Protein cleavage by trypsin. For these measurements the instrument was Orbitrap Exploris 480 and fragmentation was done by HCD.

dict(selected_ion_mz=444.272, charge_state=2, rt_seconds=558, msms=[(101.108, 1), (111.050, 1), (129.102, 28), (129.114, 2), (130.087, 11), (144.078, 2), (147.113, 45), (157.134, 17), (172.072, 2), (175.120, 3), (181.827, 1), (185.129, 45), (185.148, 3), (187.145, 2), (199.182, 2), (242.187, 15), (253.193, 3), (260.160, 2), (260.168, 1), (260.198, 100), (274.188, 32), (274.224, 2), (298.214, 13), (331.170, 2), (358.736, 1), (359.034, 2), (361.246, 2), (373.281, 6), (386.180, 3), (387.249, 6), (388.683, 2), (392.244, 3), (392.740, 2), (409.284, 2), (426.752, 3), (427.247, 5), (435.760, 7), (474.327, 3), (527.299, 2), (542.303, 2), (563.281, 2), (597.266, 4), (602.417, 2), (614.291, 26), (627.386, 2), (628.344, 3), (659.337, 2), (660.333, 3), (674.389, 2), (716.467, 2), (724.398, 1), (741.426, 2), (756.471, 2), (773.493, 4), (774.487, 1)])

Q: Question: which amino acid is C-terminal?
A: Lysine, written K.

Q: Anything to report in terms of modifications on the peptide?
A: Modifications to report: none.

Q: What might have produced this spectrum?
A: NGNKLTLK
Reliability: confident

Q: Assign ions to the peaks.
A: {"101.108": "immonium K", "129.102": "y1-H2O", "130.087": "y1-NH3", "144.078": "a2", "147.113": "y1", "172.072": "b2", "242.187": "y2-H2O", "260.198": "y2", "358.736": "y6^2+", "361.246": "y3", "387.249": "y7^2+", "435.760": "prec-NH3^2+", "474.327": "y4", "527.299": "b5", "602.417": "y5", "628.344": "b6", "716.467": "y6", "724.398": "b7-NH3", "741.426": "b7", "756.471": "y7-NH3", "773.493": "y7"}